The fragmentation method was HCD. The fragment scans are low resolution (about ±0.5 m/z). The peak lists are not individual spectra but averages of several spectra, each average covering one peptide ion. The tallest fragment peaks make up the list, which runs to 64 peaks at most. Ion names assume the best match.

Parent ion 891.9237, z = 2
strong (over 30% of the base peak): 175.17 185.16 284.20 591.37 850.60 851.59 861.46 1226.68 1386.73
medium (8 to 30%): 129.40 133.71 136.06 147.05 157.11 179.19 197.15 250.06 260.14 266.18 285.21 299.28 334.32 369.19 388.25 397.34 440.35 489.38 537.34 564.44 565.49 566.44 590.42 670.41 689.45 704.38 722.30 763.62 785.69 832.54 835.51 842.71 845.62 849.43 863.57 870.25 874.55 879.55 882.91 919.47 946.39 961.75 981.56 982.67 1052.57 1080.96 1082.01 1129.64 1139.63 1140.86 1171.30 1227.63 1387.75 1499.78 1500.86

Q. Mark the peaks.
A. 136.06: immonium Y, 147.05: y(1), 157.11: a(2), 185.16: b(2), 260.14: y(2), 266.18: b(3)-H2O, 284.20: b(3), 397.34: b(4), 489.38: y(5), 590.42: y(6), 832.54: y(8)-H2O, 850.60: y(8), 851.59: y(8) isotope, 882.91: precursor-H2O++, 981.56: y(9), 982.67: y(9) isotope, 1052.57: y(10), 1139.63: y(11), 1226.68: y(12), 1227.63: y(12) isotope, 1386.73: y(13), 1387.75: y(13) isotope, 1499.78: y(14), 1500.86: y(14) isotope

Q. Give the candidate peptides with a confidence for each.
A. SPVIC(+57.02)SSAMPYTGGDIK (99%)

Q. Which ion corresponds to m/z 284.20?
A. The ion b(3) gives the peak at m/z 284.20; it corresponds to the first 3 residues (SPV), charge 1+.

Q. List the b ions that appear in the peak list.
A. b2, b3 and b4.

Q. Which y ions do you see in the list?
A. y1, y2, y5, y6, y8, y9, y10, y11, y12, y13 and y14.